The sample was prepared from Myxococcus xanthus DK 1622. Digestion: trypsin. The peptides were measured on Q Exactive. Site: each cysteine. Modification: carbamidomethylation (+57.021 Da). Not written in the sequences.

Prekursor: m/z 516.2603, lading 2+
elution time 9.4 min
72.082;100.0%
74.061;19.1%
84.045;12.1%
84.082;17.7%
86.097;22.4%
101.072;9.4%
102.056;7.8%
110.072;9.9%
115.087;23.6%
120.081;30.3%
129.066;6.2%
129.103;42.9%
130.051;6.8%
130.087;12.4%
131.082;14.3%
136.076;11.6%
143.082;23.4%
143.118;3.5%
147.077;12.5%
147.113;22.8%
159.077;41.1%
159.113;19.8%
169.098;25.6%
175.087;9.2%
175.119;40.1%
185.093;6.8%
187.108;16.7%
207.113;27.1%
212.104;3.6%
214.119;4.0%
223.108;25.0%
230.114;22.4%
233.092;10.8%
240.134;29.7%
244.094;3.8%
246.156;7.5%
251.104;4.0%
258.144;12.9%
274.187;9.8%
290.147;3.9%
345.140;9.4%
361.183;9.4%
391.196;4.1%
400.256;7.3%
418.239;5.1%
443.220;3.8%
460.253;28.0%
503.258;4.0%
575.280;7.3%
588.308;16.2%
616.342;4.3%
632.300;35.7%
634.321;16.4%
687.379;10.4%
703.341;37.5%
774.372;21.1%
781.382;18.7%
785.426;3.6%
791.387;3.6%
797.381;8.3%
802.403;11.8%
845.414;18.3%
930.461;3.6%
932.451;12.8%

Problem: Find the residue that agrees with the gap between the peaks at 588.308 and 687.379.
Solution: Observed 99.071, residue mass 99.068, matched to valine (V).

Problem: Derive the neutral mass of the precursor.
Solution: 1030.506 Da, from (m/z − 1.00728) × 2.

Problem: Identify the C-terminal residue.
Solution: Arginine, R.

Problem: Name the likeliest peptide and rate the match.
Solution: TGADVQVGER - 0.99

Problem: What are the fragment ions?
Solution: [(175.119, "y1"), (361.183, "y3"), (460.253, "y4"), (588.308, "y5"), (687.379, "y6"), (802.403, "y7"), (930.461, "y9"), (159.077, "b2"), (230.114, "b3"), (345.140, "b4"), (443.220, "y4-NH3"), (212.104, "b3-H2O"), (74.061, "a1"), (131.082, "a2"), (244.094, "int GAD"), (72.082, "imm V"), (84.045, "imm E-H2O"), (101.072, "imm Q"), (102.056, "imm E")]